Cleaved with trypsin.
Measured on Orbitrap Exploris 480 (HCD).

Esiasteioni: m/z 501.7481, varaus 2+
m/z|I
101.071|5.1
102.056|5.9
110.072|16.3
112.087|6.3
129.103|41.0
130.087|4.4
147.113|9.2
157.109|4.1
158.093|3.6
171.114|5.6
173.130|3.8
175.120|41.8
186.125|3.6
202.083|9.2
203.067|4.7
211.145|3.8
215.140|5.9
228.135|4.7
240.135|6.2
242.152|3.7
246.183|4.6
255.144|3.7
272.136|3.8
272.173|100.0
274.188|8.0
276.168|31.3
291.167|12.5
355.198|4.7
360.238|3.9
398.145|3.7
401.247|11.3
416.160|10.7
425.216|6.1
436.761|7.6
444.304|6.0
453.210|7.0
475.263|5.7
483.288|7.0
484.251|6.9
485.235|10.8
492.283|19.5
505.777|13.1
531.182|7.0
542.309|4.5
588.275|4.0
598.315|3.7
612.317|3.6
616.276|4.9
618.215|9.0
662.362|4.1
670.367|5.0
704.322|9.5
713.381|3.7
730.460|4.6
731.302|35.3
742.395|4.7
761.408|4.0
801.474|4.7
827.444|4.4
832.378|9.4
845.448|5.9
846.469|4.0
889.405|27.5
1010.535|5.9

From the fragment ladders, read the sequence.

The precursor m/z of 501.7481 at charge 2+ translates to a neutral mass of 1001.482 Da.

y series read C-terminus first; origin at water plus a proton (19.018):
y1 175.120: +156.102 = R
y2 274.188: +99.068 = V
y? 704.322: +430.134 = an unresolved gap
y? 832.378: +128.056 = a mass that would fit Q, or A + G
y? 889.405: +57.027 = G
How far from the last y ion to MH+? 113.08 = L/I

Starting from a proton (1.007), the b series reads from the N-terminus:
b2 171.114: +170.107 = a mass that would fit A + V, or G + L/I
b3 228.135: +57.021 = G
b? 485.235: +257.100 = a mass that would fit A + W, or E + Q

The complement of y 704.322 lies 71.04 from b 228.135: A
The complement of y 704.322 lies 186.06 from b 485.235: a mass that would fit W, or A + D, or E + G
The complement of y 274.188 lies 244.07 from b 485.235: a mass that would fit D + E, or M(+15.99) + P

The steps fix LGGA<gap 186.06><gap 244.07>VR, where a mass stands for residues that they leave open. L stands for leucine or isoleucine, which have the same mass.

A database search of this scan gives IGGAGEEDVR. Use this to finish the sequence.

186.06 Da is GE, whose residues add up to 186.064.
244.07 Da is ED, whose residues add up to 244.070.
Calculated mass 1001.478 Da; observed 1001.482 Da.

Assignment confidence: 99%
Ions assigned:
ion	m/z
E immonium	102.056
R-NH3 immonium	112.087
y_1-H2O	157.109
y_1-NH3	158.093
b_2	171.114
y_1	175.120
b_3	228.135
y_2	274.188
b_6	485.235
y_6	704.322
y_8	832.378
y_9	889.405